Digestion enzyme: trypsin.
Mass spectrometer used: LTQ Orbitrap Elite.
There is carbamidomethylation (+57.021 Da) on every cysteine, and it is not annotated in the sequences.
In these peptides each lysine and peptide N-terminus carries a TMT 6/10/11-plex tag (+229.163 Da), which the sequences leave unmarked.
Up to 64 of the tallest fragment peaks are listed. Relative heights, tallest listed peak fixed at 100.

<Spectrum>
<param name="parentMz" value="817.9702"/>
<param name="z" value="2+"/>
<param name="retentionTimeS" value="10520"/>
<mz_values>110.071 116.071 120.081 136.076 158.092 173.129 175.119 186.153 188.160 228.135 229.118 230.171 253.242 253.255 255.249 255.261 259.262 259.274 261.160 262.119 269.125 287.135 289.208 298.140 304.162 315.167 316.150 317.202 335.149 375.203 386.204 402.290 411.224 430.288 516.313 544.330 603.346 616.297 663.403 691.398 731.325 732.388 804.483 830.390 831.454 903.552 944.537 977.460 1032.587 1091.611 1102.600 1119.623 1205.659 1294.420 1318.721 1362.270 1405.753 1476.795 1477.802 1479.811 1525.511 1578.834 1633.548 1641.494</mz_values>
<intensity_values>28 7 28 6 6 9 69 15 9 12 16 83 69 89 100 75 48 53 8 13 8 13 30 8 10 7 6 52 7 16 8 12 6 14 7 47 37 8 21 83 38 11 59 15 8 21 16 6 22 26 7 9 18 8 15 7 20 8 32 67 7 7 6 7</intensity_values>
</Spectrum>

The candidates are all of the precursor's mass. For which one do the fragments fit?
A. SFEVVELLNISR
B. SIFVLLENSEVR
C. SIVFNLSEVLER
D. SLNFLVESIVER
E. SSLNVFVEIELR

Option D.

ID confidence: very strong
Annotated peaks: [(120.08, "imm(F)"), (158.09, "y1-NH3"), (175.12, "y1"), (230.17, "cleaved tag"), (287.14, "y2-NH3"), (289.21, "a1"), (298.14, "internal VES-H2O"), (304.16, "y2"), (316.15, "internal VES"), (317.20, "b1"), (375.20, "internal LNF"), (386.20, "y3-NH3"), (402.29, "a2"), (430.29, "b2"), (516.31, "y4"), (544.33, "b3"), (603.35, "y5"), (663.40, "a4"), (691.40, "b4"), (732.39, "y6"), (804.48, "b5"), (831.45, "y7"), (903.55, "b6"), (944.54, "y8"), (1032.59, "b7"), (1091.61, "y9"), (1102.60, "b8-NH3"), (1119.62, "b8"), (1205.66, "y10")]